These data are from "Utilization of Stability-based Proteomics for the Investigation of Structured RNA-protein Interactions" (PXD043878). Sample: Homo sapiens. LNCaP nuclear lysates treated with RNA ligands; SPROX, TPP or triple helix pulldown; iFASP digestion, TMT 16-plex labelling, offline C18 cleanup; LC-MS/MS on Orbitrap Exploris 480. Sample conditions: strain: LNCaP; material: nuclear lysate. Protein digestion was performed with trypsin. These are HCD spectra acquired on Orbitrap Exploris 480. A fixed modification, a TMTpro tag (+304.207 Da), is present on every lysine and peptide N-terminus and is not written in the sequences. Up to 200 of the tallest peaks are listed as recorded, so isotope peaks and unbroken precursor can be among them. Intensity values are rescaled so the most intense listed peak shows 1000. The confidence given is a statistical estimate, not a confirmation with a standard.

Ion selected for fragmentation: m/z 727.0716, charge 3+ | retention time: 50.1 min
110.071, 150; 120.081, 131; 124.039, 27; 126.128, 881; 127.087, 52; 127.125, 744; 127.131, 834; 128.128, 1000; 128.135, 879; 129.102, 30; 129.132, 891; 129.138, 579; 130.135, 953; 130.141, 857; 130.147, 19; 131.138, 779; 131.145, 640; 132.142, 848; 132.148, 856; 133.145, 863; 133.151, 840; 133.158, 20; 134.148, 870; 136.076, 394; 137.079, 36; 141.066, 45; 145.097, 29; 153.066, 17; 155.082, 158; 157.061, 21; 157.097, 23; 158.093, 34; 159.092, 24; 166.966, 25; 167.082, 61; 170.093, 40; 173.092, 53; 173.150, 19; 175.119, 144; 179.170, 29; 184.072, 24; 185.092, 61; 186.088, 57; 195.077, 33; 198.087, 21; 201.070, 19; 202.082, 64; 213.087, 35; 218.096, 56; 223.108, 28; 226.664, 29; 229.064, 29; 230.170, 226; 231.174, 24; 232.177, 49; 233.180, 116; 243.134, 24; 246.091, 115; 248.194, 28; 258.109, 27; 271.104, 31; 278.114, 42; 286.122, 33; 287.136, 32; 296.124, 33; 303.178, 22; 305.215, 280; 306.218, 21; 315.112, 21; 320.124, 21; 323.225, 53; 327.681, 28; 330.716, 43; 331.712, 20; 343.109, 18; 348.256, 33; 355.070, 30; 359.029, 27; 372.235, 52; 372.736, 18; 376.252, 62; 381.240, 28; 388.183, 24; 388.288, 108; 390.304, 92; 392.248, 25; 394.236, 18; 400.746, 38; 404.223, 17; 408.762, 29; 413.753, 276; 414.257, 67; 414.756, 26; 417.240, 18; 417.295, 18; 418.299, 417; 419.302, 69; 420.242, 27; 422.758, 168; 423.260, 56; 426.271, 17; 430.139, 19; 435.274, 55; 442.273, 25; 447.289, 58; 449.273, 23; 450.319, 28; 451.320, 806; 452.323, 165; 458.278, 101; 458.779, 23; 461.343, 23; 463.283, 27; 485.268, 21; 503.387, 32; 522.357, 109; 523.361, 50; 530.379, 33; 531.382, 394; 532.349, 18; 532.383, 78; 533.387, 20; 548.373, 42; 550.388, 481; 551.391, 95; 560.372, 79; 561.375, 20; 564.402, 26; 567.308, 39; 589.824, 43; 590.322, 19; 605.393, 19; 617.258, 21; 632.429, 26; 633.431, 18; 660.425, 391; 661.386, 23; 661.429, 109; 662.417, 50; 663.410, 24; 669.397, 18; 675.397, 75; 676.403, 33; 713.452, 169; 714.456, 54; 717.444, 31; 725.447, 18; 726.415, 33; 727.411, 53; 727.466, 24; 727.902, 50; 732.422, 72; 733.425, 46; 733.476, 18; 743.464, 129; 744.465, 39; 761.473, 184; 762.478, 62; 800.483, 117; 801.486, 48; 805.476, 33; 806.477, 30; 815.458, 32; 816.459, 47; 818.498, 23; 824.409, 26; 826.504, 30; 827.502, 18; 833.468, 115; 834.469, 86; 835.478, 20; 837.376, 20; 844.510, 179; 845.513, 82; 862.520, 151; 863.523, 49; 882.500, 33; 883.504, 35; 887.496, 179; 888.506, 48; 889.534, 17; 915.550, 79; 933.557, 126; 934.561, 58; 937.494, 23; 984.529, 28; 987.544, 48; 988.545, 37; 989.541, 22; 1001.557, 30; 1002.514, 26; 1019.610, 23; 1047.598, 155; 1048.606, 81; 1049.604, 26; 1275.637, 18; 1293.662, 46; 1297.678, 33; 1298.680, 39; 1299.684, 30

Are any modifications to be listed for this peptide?
No, nothing to report.

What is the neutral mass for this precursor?
The calculation (m/z − 1.00728) × 3 returns 2178.193 Da.

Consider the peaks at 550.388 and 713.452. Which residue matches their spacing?
Observed difference: 163.064. Matching residue: tyrosine (Y). Residue mass: 163.063.

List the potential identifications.
- LIETTANMNSSYVK [confident, 99%]

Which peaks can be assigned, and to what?
126.13 reporter ion | 127.13 reporter ion | 127.13 reporter ion | 128.13 reporter ion | 128.14 reporter ion | 129.13 reporter ion | 129.14 reporter ion | 130.14 reporter ion | 130.14 reporter ion | 130.15 reporter ion | 131.14 reporter ion | 131.15 reporter ion | 132.14 reporter ion | 132.15 reporter ion | 133.15 reporter ion | 133.15 reporter ion | 133.16 reporter ion | 134.15 reporter ion | 136.08 immonium Y | 137.08 immonium Y isotope | 145.10 internal TA-28 | 155.08 internal TA-18 | 158.09 internal AN-28 | 173.09 internal TA | 184.07 internal NS-18 | 186.09 internal AN | 202.08 internal NS | 218.10 internal NM-28 | 243.13 internal IE | 246.09 internal NM | 287.14 internal TAN | 305.22 tag ion | 306.22 tag ion isotope | 388.18 internal TTAN | 390.30 a1 | 400.75 y4^2+ | 418.30 b1 | 419.30 b1 isotope | 451.32 y1 | 452.32 y1 isotope | 503.39 a2 | 531.38 b2 | 532.38 b2 isotope | 533.39 b2 2nd isotope | 550.39 y2 | 551.39 y2 isotope | 632.43 a3 | 633.43 a3 isotope | 660.43 b3 | 661.43 b3 isotope | 713.45 y3 | 714.46 y3 isotope | 733.48 a4 | 743.46 b4-18 | 744.47 b4-18 isotope | 761.47 b4 | 762.48 b4 isotope | 800.48 y4 | 801.49 y4 isotope | 844.51 b5-18 | 845.51 b5-18 isotope | 862.52 b5 | 863.52 b5 isotope | 915.55 b6-18 | 933.56 b6 | 934.56 b6 isotope | 984.53 y6-17 | 1001.56 y6 | 1019.61 a7 | 1047.60 b7 | 1048.61 b7 isotope | 1049.60 b7 2nd isotope

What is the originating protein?
Transcriptional regulator ATRX (ATRX, P46100), residues 359 to 372.

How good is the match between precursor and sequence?
Calculated m/z: 727.0690; error: +3.6 ppm.

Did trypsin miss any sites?
No.